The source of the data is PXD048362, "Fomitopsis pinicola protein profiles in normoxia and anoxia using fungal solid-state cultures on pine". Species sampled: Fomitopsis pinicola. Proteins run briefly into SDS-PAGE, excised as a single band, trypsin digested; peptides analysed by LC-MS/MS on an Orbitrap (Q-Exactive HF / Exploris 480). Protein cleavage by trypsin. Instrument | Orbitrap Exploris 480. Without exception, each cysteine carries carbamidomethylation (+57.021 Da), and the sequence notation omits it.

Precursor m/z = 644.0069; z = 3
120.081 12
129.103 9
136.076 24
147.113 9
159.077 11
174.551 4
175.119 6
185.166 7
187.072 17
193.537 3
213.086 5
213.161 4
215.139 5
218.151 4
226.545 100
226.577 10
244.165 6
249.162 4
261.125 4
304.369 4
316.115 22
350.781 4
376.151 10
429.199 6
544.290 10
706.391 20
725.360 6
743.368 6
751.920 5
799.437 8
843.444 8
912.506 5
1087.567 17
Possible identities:
1. DAEIVITTPFHPGYLTR (0.90)
Modifications: none
Elemental formula: C89H136N22O26
Monoisotopic mass: 1928.9996 Da
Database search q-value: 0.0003
Precursor neutral mass: 1928.999 Da
Residues whose order the peaks leave open: D1-A2, V5-T8, P9-F10, P12-T16
Fragment annotation:
  120.081 F immonium
  136.076 Y immonium
  159.077 a2
  175.119 y1
  185.166 int IV-CO
  187.072 b2
  213.161 int IV
  215.139 int IT
  316.115 b3
  429.199 b4
  544.290 y9^2
  706.391 y6
  799.437 y14-NH3^2
  843.444 b8
  1087.567 b10